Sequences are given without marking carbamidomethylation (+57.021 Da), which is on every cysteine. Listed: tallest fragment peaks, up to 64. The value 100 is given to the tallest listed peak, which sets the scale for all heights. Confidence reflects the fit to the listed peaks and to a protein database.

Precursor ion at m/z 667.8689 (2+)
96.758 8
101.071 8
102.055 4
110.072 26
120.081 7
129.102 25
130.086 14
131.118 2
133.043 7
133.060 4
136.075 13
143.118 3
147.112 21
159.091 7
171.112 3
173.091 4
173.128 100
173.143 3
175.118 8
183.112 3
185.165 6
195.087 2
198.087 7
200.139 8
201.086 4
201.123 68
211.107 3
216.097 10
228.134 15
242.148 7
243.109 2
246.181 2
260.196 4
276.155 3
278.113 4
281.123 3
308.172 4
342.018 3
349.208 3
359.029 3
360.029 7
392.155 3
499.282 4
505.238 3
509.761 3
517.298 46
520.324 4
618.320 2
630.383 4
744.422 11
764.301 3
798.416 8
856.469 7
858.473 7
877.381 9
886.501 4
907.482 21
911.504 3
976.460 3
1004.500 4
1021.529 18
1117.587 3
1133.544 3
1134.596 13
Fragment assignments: 173.128 [a2+], 201.123 [b2+], 517.298 [y5+], 129.102 [y1-H2O+], 907.482 [y8+], 147.112 [y1+], 1021.529 [y9+], 228.134 [internal IN], 130.086 [y1-NH3+], 136.075 [imm Y], 744.422 [y7+], 200.139 [internal IN-CO], 499.282 [y5-H2O+], 278.113 [internal NY], 630.383 [y6+], 173.091 [internal AT], 1004.500 [y9-NH3+], 183.112 [b2-H2O+], 505.238 [internal INYN], 392.155 [internal NYN], 349.208 [y3+], 1117.587 [y10-NH3+]
Proposed peptide: TVINYNIPATTK
P(correct): 0.99
Calculated monoisotopic mass: 1333.7242 Da | Precursor error: -0.7 ppm | Bonds covered: 8 of 11 | Measured neutral mass: 1333.723 Da

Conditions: The sample originates from Trichoplax sp. H2. Proteolysis: trypsin. Fragmentation was carried out by HCD, with Q Exactive as the instrument.